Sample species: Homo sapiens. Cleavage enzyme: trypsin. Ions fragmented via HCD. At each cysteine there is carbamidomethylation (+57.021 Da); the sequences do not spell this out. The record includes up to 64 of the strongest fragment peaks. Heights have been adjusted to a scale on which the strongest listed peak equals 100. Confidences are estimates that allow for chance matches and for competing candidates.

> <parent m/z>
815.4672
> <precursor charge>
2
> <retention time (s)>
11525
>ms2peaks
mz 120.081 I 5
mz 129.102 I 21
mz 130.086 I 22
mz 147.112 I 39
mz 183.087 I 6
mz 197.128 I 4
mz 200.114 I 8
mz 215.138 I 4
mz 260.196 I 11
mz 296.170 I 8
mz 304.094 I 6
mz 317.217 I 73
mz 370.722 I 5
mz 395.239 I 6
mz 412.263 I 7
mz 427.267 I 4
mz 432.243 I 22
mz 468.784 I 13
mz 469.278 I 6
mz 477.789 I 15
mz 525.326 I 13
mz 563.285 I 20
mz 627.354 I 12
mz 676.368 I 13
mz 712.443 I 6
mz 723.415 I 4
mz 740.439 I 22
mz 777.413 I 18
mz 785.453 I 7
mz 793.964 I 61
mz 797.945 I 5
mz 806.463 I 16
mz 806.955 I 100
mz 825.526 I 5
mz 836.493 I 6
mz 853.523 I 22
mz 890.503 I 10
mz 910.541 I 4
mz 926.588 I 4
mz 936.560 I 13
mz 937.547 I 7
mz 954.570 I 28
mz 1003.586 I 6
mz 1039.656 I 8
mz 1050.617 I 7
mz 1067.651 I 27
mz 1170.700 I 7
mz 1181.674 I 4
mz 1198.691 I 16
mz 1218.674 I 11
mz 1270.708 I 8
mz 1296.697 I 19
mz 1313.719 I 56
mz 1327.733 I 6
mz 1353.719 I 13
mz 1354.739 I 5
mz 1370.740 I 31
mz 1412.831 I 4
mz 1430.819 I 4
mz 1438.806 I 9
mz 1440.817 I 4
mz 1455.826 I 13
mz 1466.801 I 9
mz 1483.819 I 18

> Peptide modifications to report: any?
Yes (carbamylation on the N-terminus).

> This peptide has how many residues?
The peptide is 14 residues long.

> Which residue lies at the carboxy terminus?
It is lysine (K).

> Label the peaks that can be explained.
147.112 y1; 260.196 y2; 317.217 y3; 432.243 y4; 563.285 y5; 676.368 y6; 777.413 y7; 890.503 y8; 1003.586 y9; 1218.674 y11; 1430.819 y13; 200.114 b1; 412.263 b3; 627.354 b5; 740.439 b6; 853.523 b7; 427.267 b7^2; 954.570 b8; 477.789 b8^2; 1067.651 b9; 1198.691 b10; 1313.719 b11; 1370.740 b12; 1483.819 b13; 129.102 y1-H2O; 130.086 y1-NH3; 296.170 b2-NH3; 395.239 b3-NH3; 723.415 b6-NH3; 836.493 b7-NH3; 936.560 b8-H2O; 937.547 b8-NH3; 468.784 b8-H2O^2; 469.278 b8-NH3^2; 1050.617 b9-NH3; 525.326 b9-H2O^2; 1181.674 b10-NH3; 1296.697 b11-NH3; 1353.719 b12-NH3; 1466.801 b13-NH3; 712.443 a6; 825.526 a7; 1039.656 a9; 1170.700 a10; 1455.826 a13; 806.463 precursor-H2O^2; 806.955 precursor-NH3^2; 197.128 int(LT-H2O); 215.138 int(LT); 304.094 int(MDG)

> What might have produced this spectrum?
(+43.01)-RIVSQLLTLMDGLK, confident, 99%

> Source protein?
Transitional endoplasmic reticulum ATPase (VCP, P55072), residues 323 to 336.

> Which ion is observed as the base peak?
Identity of m/z 806.955: precursor-NH3^2 - the whole peptide after loss of ammonia.